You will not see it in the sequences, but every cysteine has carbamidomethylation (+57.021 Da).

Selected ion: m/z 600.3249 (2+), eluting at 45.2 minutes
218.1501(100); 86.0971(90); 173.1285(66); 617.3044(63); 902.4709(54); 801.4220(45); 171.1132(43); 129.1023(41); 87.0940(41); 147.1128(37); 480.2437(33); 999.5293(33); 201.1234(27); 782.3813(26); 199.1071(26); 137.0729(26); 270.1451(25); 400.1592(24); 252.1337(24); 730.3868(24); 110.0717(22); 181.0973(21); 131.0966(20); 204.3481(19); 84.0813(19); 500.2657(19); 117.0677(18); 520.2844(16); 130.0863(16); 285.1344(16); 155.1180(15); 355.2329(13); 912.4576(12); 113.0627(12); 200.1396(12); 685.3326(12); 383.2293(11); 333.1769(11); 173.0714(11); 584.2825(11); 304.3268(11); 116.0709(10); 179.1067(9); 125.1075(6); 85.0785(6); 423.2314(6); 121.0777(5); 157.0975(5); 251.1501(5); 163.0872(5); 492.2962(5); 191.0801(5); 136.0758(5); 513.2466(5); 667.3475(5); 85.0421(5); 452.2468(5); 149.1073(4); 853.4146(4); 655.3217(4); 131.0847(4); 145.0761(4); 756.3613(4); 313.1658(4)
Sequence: LSPTAIHFDAK
Posterior probability: 99%
Other possibilities: -
Formula: C55H86N14O16
Monoisotopic mass: 1198.6346 Da
Intensity explained: 73%
Cleavages seen: 9 of 10
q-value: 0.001
Residues whose order the peaks leave open: L1-S2
Ion assignments: 218.1501: y_2, 86.0971: immonium L/I, 173.1285: a_2, 617.3044: y_5, 902.4709: y_8, 801.4220: y_7, 171.1132: int(PT-CO), 129.1023: y_1-H2O, 147.1128: y_1, 480.2437: y_4, 999.5293: y_9, 201.1234: b_2, 199.1071: int(PT), 270.1451: int(PTA), 400.1592: int(HFD), 252.1337: int(PTA-H2O), 730.3868: y_6, 110.0717: immonium H, 181.0973: int(PT-H2O), 84.0813: immonium K-NH3, 500.2657: y_9++, 520.2844: int(PTAIH), 130.0863: y_1-NH3, 285.1344: int(HF), 200.1396: y_2-H2O, 383.2293: int(PTAI), 333.1769: y_3, 251.1501: int(IH), 513.2466: int(IHFD), 452.2468: b_5-H2O

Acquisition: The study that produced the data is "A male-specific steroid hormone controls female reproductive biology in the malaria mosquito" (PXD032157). The origin of the sample is Anopheles gambiae str. PEST. Atria dissected in ammonium bicarbonate, split into supernatant and pellet; RapiGest, DTT/iodoacetamide, trypsin digestion, MCX SPE; 180-min nanoLC-MS/MS DDA on C12 column, Q Exactive HF; two analytical replicates; NSAF quantification. The proteins were cleaved with trypsin. Which instrument and fragmentation? Q Exactive HF and HCD.